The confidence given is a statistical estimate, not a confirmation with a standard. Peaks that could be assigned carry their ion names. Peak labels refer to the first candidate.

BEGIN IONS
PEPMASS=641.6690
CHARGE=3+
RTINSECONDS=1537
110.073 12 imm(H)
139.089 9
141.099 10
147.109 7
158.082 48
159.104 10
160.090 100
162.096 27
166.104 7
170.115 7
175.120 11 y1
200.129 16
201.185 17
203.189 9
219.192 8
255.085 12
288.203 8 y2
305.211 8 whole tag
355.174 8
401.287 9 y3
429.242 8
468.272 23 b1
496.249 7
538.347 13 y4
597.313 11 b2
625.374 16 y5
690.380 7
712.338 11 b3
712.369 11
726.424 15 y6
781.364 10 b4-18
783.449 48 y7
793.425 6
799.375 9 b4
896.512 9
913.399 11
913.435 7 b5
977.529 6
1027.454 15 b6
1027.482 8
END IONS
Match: [+304.2054]-YEDSNNLGTSHLLR
Estimated confidence: 99%
Modifications: an iTRAQ 8-plex tag on the N-terminus | Chemical formula: C75[13C]7H131N24[15N]O28 | Mass error: +2.7 ppm | Intensity explained: 38% | Bond coverage: 13 of 13 | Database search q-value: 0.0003 | Taxon: Mus musculus | Neutral mass: 1921.985 Da | Order not shown by the fragments: none

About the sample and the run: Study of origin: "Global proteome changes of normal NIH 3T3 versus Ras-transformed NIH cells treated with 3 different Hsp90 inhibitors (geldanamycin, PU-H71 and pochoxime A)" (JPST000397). Source organism: Mus musculus. Conditions of this sample: material: cultured fibroblast cells; time: 24 h treatment; medium: DMEM with 10% fetal bovine serum; mixed in run: normal NIH-3T3 and Ras-transformed NIH-3T3 cells treated with vehicle (DMSO), geldanamycin, PU-H71 or pochoxime A. Digestion of the proteins employed trypsin. What were the spectra measured on? TripleTOF 5600.